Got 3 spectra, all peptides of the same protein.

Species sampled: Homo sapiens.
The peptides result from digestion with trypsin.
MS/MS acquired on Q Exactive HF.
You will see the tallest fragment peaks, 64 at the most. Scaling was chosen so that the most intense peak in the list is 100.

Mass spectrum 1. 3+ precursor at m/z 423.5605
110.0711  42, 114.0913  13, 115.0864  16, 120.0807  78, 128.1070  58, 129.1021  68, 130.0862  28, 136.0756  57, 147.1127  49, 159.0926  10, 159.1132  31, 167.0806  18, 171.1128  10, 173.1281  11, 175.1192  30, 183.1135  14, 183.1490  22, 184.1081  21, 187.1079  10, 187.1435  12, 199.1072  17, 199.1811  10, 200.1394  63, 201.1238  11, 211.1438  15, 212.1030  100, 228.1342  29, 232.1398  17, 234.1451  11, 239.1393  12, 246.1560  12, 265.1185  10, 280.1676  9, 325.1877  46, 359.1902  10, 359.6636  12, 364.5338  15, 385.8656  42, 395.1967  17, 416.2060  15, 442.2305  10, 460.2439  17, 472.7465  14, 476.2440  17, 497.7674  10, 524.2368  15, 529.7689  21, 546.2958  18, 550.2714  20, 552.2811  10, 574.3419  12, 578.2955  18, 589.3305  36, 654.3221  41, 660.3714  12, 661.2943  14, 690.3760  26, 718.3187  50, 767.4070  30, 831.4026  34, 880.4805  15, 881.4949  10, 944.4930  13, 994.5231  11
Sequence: LPNLLGHETM[+15.9949]K [99%]
Annotated peaks:
imm H 110.0711
y1-18 129.1021
y1-17 130.0862
y1 147.1127
a2 183.1490
b2 211.1438
b3 325.1877
y6^2 359.6636
y10^3 385.8656
y3 395.1967
y7^2 416.2060
y4-64 460.2439
y8^2 472.7465
y9-64^2 497.7674
y4 524.2368
y9^2 529.7689
y10-64^2 546.2958
y10^2 578.2955
y6-64 654.3221
y5 661.2943
y6 718.3187
y7-64 767.4070
y7 831.4026
y8 944.4930

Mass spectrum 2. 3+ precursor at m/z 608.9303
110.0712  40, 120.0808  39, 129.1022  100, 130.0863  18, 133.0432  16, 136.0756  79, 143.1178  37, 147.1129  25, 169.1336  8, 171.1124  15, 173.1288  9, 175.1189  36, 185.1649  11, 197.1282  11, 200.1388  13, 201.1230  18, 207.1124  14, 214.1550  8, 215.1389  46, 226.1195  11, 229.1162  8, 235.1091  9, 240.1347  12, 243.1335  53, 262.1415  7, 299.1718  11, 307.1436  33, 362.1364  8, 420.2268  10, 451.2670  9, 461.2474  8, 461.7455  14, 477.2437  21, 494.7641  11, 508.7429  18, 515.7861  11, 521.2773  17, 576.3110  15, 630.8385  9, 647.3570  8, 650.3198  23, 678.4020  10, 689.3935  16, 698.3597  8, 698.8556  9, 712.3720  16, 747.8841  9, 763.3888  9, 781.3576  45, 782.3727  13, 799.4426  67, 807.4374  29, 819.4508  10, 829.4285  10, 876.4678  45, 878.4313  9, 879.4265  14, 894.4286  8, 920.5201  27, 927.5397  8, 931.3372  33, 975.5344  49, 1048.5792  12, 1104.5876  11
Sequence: NKNDDDNDIMETLC[+57.0215]K [99%]
Annotated peaks:
y1-18 129.1022
y1-17 130.0863
imm C(cam) 133.0432
y1 147.1129
b2-17 226.1195
y2 307.1436
y3 420.2268
y4 521.2773
y5 650.3198
y6 781.3576
b8 931.3372

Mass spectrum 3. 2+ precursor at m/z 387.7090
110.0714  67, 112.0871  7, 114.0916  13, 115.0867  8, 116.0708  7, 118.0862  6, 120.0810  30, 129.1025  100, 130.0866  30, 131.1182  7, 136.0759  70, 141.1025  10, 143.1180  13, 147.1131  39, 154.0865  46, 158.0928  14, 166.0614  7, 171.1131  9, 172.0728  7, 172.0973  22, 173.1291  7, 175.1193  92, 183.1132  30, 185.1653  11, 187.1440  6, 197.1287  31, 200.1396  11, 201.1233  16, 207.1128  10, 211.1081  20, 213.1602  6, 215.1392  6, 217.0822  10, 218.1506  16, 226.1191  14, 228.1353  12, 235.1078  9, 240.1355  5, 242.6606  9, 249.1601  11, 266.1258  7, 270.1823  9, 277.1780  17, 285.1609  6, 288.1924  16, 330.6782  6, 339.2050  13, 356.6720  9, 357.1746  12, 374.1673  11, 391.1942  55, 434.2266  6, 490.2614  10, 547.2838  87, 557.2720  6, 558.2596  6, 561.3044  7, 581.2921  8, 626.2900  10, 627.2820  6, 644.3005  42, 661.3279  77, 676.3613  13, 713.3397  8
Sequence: LNGVSER [99%]
Annotated peaks:
imm R-17 112.0871
y1-17 158.0928
y1 175.1193
a2 200.1396
b2-17 211.1081
b2 228.1353
y3-17 374.1673
y3 391.1942
y4 490.2614
y5 547.2838
y6-17 644.3005
y6 661.3279

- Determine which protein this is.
  Secreted frizzled-related protein 2 (SFRP2, Q96HF1).

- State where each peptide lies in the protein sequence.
  LPNLLGHETMK (60-70), NKNDDDNDIMETLCK (177-191), LNGVSER (224-230).

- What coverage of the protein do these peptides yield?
  33 of 295 residues covered (11%).